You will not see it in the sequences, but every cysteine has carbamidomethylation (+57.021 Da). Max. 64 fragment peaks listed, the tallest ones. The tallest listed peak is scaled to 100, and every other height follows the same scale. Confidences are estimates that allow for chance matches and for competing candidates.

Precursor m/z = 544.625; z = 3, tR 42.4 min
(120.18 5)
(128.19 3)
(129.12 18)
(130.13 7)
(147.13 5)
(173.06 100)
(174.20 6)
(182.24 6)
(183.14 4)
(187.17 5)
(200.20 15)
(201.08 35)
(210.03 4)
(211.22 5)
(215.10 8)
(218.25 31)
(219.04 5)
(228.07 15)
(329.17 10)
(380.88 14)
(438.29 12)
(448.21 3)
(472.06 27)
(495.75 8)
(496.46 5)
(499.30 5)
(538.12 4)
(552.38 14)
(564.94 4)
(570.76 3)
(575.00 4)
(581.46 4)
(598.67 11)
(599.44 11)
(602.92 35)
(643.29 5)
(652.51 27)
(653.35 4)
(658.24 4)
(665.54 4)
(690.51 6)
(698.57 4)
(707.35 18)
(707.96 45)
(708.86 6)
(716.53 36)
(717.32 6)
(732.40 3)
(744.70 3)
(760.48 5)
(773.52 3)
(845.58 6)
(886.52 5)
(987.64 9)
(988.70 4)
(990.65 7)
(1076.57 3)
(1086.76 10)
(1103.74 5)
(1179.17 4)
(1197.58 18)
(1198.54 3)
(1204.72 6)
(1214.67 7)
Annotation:
129.12 y1-H2O
147.13 y1
173.06 a2
200.20 y2-H2O
201.08 b2
218.25 y2
329.17 b3
380.88 y7++
438.29 y8++
472.06 y13-H2O+++
495.75 y9++
552.38 y10++
602.92 y11++
652.51 y12++
707.96 b13++
716.53 y13++
760.48 y7
990.65 y9
1103.74 y10
1204.72 y11
Likeliest peptide: TVQVTLDDGRTLDAK
P(correct): 99%
Chemical formula: C68H118N20O26
Calculated mass: 1630.8526 Da
Bonds covered: 9 of 14
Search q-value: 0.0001
Measured neutral mass: 1630.853 Da
Order not fixed by the main ion series: T1-V2, G9-D13

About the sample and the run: Sample origin: Methylorubrum extorquens PA1. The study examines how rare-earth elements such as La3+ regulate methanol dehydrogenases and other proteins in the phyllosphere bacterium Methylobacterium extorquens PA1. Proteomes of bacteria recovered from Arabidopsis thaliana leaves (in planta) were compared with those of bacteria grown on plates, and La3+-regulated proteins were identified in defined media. The sample: strain: PA1; material: bacterial cells; setting: in planta (Arabidopsis thaliana phyllosphere). Enzyme: trypsin. The mass spectrometer used was Orbitrap Fusion, with HCD as the fragmentation method. Low-resolution MS/MS; allow 0.5 m/z on fragment masses.